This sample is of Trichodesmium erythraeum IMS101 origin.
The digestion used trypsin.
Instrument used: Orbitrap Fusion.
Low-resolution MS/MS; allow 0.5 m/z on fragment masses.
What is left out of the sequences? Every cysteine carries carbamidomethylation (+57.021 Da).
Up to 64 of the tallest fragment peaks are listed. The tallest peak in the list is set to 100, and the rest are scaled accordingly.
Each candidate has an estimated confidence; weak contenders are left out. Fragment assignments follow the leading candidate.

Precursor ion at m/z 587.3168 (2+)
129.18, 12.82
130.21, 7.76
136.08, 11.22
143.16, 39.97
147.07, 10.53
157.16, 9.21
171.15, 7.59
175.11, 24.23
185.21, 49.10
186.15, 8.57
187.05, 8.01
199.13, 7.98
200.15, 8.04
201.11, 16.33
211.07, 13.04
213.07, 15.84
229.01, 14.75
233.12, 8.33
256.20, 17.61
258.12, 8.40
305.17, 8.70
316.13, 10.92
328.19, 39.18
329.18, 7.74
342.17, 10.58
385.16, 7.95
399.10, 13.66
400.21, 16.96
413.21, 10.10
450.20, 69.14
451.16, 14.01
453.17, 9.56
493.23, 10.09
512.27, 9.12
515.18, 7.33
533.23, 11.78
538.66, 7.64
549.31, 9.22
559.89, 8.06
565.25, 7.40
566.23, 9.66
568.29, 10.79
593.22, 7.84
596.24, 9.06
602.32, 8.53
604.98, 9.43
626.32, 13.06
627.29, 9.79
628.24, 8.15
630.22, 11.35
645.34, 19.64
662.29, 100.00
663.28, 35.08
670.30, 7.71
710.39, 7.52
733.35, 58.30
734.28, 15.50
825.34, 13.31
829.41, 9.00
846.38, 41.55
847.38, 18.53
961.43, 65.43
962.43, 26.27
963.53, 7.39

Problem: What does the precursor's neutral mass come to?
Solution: Mass (neutral) 1172.619 Da, computed as (m/z − 1.00728) × 2.

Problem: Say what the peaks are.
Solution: y1 at 175.11; y3 at 450.20; y4 at 565.25; y5 at 662.29; y6 at 733.35; y7 at 846.38; y8 at 961.43; b2 at 213.07; b3 at 328.19; b5 at 512.27; y1-H2O at 157.16; y7-NH3 at 829.41; a2 at 185.21; a4 at 413.21; y3 M+1 at 451.16; y5 M+1 at 663.28; y6 M+1 at 734.28; y7 M+1 at 847.38; y8 M+1 at 962.43

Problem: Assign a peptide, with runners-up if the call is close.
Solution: VLDLAPDFQR, 0.99

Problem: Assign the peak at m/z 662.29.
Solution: m/z 662.29: y5, the last 5 residues (PDFQR), charge 1+.